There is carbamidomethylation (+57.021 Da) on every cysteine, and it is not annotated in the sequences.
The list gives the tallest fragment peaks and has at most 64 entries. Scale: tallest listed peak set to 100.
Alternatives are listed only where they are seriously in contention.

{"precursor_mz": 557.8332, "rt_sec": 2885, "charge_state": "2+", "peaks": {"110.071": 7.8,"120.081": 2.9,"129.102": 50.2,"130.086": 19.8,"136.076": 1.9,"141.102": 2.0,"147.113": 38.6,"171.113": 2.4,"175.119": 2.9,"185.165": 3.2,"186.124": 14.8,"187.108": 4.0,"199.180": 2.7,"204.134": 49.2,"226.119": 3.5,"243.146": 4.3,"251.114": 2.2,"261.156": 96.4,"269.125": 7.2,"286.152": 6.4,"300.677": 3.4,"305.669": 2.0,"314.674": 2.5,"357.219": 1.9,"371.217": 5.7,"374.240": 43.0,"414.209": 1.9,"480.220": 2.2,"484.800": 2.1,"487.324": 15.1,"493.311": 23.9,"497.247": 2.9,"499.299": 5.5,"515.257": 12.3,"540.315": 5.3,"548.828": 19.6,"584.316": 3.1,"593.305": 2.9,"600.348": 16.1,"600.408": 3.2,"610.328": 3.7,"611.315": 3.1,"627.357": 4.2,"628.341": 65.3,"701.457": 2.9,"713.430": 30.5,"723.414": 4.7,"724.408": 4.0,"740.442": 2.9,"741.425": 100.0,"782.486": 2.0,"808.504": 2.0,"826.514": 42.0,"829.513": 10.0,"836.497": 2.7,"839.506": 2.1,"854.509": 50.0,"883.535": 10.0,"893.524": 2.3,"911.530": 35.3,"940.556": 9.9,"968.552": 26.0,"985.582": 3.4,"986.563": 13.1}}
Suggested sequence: ERGATILLGGK (99%)
PTMs: none | Elemental formula: C48H87N15O15 | Monoisotopic mass: 1113.6506 Da | Bond coverage: 9 of 10 | Order not fixed by the main ion series: G3-A4
Annotated peaks: y1-H2O = 129.102, y1-NH3 = 130.086, y1 = 147.113, LG internal = 171.113, y2-H2O = 186.124, y2-NH3 = 187.108, y2 = 204.134, y3-H2O = 243.146, y3 = 261.156, b2-NH3 = 269.125, b2 = 286.152, b6-H2O++ = 305.669, b6++ = 314.674, b7++ = 371.217, y4 = 374.240, b4 = 414.209, y10-NH3++ = 484.800, y5 = 487.324, y10++ = 493.311, b5-H2O = 497.247, b5 = 515.257, parent-H2O++ = 548.828, a6 = 600.348, y6 = 600.408, b6-H2O = 610.328, b6-NH3 = 611.315, b6 = 628.341, y7 = 701.457, a7 = 713.430, b7-H2O = 723.414, b7 = 741.425, a8 = 826.514, y9 = 829.513, b8-H2O = 836.497, b8 = 854.509, a9 = 883.535, b9-H2O = 893.524, b9 = 911.530, a10 = 940.556, b10 = 968.552

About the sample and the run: Protease: trypsin. Acquisition details: instrument Orbitrap Exploris 480, fragmentation HCD.